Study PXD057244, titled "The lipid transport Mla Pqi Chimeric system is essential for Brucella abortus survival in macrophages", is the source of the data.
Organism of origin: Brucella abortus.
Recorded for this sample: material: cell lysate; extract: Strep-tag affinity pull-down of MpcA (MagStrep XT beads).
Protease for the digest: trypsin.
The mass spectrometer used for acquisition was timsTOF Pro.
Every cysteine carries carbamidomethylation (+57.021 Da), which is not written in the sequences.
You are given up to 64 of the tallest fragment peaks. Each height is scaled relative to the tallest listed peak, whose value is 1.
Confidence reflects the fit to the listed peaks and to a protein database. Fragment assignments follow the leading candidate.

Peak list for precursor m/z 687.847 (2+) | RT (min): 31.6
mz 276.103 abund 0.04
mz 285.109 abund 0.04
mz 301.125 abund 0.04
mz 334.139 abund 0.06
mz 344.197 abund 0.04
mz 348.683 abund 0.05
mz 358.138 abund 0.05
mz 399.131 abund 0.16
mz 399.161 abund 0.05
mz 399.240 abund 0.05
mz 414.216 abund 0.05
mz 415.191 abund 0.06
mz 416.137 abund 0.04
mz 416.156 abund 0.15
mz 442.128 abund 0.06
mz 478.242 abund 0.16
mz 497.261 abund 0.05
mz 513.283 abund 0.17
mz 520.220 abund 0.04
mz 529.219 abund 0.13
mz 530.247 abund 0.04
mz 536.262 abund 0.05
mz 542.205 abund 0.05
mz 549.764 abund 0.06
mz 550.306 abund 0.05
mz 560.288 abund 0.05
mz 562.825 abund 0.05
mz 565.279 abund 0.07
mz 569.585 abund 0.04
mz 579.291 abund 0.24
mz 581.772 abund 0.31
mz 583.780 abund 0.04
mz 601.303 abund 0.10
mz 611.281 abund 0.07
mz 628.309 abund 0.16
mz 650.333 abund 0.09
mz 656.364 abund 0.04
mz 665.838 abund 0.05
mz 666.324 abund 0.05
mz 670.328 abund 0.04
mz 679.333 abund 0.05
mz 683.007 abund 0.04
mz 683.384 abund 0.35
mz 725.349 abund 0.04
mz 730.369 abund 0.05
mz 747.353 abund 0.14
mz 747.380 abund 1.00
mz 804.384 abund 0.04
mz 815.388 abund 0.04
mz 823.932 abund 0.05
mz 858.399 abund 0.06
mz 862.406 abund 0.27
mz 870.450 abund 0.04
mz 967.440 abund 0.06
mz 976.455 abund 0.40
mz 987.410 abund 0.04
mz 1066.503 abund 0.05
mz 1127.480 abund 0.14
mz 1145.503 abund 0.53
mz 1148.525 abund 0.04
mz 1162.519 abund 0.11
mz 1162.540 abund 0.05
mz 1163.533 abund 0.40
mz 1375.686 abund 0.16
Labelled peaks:
b3	399.240
int. LWN	414.216
int. WND	416.156
y4	478.242
b4	513.283
y5	579.291
y10++	581.772
b5-NH3	611.281
b5	628.309
y6	650.333
precursor-NH3++	679.333
y7-CH4SO	683.384
b6	725.349
y7-NH3	730.369
y7	747.380
y8	862.406
y9	976.455
y10-NH3	1145.503
y10	1162.540
Best hit: VLWNDPATGVM(ox)R, probability 99%
Explained intensity: 58% | Protein match: Urocanate hydratase (hutU, Q579F0) | Organism: Brucella abortus | Measured neutral mass: 1373.679 Da | Stretches of unproven order: V1-L2, G9-R12